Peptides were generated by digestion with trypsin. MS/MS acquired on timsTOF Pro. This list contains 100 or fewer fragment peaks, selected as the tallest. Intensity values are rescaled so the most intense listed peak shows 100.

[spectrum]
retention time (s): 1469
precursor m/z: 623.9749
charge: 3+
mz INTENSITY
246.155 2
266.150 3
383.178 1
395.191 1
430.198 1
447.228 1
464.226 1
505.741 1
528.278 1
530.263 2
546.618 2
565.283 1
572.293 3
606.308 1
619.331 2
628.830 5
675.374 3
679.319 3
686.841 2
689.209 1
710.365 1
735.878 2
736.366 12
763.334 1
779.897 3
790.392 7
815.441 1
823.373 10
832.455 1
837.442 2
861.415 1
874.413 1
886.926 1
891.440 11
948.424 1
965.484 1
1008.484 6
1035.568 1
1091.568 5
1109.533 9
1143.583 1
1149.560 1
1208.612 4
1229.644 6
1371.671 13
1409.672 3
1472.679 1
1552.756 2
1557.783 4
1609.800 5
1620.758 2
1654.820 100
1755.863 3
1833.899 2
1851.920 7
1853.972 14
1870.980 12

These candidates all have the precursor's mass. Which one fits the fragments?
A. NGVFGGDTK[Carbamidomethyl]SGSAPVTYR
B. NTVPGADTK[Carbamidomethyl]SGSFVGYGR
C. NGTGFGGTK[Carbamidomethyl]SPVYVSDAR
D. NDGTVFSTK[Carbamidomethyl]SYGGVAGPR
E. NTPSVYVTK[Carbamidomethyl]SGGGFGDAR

E, NTPSVYVTK[Carbamidomethyl]SGGGFGDAR. Ion matches (b and y): 1 for A, 2 for B, 2 for C, 1 for D and 12 for E.

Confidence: 90%
Labelled peaks: 1654.820 y(16) | 1371.671 y(13) | 823.373 y(9) | 1109.533 y(11) | 1008.484 y(10) | 1557.783 y(15) | 1208.612 y(12) | 679.319 y(7) | 1755.863 y(17) | 735.878 y(14)++ | 246.155 y(2) | 565.283 y(5) | 447.228 int(PSVY)